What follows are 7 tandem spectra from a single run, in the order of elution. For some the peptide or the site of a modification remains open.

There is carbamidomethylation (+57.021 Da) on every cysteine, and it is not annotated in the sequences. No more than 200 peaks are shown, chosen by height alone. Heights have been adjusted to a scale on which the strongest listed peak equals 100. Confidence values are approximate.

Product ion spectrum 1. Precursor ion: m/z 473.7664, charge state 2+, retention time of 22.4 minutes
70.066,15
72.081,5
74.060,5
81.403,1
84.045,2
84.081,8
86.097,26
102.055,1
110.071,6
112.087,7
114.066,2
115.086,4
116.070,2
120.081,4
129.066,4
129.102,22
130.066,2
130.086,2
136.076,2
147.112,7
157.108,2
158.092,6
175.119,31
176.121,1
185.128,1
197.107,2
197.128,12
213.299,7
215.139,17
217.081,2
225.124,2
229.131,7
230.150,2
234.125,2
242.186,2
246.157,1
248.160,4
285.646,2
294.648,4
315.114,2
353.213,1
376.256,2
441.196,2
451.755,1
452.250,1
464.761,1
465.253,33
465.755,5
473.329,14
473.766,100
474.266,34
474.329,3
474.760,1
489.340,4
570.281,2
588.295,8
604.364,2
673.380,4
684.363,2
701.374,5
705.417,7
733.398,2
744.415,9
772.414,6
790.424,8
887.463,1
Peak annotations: -
Sequences that fit: unknown

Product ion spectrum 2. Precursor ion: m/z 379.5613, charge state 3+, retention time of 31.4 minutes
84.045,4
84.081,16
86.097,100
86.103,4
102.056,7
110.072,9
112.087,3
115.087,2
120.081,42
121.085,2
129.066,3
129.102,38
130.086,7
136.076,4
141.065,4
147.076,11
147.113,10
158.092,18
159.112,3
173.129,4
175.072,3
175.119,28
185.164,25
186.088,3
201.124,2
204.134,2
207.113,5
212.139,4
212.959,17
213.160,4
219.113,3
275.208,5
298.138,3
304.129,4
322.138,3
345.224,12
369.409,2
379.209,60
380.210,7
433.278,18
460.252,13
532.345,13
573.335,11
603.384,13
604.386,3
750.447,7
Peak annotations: 147.113: y(1) | 275.208: y(2) | 433.278: y(4) | 532.345: y(5) | 603.384: y(6) | 750.447: y(7) | 213.160: b(2) | 129.102: y(1)-H2O | 130.086: y(1)-NH3 | 185.164: a(2) | 147.076: internal SS-CO | 175.072: internal SS | 219.113: internal FA | 304.129: internal SSF-H2O | 322.138: internal SSF | 84.081: immonium K-NH3 | 86.097: immonium L/I | 120.081: immonium F | 121.085: immonium F M+1 | 604.386: y(6) M+1
Sequences that fit:
  IVSSFAVGTKK | very likely, 95%
Precursor mass error: +1.7 ppm
Order not shown by the fragments: I1-V2, G8-T9

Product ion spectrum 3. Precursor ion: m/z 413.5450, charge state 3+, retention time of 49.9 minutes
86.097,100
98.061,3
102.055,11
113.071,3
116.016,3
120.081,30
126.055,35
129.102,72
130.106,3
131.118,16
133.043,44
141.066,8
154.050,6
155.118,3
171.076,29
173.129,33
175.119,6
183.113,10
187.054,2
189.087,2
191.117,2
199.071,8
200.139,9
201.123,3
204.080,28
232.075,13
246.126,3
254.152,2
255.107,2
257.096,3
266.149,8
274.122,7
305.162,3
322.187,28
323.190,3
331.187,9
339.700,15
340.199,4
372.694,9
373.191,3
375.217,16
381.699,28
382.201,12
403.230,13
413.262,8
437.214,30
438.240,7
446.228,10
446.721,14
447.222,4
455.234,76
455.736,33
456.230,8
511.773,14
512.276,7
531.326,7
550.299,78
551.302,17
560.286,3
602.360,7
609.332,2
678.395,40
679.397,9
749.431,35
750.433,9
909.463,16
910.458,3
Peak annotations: -
Sequences that fit: unassigned

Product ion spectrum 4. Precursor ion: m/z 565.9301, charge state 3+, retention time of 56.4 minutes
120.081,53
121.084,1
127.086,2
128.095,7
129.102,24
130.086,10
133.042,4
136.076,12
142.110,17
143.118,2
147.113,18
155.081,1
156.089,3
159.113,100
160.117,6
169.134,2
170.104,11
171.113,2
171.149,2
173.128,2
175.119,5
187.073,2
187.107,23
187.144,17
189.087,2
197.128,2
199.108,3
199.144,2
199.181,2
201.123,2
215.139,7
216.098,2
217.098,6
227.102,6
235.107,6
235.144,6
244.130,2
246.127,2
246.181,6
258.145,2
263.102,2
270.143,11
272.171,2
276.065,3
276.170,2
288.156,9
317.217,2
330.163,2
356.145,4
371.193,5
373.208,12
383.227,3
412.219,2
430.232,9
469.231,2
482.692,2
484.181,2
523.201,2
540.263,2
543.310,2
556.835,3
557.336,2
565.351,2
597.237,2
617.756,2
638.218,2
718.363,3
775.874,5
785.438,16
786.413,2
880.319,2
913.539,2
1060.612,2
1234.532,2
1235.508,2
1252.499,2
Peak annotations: -
Sequences that fit: no reliable match

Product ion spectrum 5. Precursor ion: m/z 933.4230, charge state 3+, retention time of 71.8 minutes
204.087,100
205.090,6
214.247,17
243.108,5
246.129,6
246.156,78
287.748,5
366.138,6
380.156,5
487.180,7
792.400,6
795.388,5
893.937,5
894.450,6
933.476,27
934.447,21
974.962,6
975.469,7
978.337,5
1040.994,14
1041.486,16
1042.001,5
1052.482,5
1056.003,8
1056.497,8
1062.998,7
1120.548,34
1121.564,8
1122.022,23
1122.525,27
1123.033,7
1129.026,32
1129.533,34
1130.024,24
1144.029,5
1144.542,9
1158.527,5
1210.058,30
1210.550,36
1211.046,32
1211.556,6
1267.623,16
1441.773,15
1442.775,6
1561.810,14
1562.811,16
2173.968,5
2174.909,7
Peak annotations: -
Sequences that fit: none found

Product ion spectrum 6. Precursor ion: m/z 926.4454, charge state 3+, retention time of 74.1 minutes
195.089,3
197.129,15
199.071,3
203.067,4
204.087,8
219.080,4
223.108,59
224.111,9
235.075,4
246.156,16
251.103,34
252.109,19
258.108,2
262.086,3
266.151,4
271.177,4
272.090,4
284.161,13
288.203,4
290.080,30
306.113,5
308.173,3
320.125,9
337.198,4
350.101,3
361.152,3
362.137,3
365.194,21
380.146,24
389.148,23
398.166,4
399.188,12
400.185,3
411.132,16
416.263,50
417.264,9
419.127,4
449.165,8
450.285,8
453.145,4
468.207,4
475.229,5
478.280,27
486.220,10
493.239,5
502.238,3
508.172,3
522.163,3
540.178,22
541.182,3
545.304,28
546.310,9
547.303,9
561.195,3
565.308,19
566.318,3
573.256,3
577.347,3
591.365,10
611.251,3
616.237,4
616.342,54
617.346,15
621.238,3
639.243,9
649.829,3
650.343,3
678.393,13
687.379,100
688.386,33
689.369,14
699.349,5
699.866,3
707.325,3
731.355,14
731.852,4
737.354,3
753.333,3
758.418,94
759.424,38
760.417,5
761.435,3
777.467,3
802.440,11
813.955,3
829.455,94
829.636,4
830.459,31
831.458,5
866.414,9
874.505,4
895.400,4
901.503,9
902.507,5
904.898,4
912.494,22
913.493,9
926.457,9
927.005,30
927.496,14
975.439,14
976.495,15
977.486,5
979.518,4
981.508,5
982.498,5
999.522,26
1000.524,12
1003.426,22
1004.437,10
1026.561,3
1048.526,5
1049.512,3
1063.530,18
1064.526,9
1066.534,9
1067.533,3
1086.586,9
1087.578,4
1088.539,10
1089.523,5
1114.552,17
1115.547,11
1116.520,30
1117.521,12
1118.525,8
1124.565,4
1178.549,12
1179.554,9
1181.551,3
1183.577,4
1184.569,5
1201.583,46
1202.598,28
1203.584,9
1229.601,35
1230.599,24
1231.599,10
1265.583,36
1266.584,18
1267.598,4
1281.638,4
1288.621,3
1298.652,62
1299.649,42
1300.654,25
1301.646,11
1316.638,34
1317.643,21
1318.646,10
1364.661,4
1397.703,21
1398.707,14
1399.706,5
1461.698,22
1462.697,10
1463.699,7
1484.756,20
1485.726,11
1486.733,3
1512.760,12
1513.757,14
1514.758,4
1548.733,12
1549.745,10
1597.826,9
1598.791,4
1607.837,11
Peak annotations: -
Sequences that fit: no peptide assigned

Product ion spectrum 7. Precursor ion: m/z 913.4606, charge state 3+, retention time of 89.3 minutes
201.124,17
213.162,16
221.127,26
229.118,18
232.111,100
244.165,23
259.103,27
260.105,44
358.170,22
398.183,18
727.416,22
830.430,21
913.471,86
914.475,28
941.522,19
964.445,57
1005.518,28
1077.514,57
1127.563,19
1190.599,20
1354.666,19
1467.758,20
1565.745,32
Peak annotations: -
Sequences that fit: not identified

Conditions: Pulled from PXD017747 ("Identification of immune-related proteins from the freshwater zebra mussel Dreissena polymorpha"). The sample originates from Dreissena polymorpha. Protease used: trypsin. Measurements were performed with Q Exactive HF as the instrument.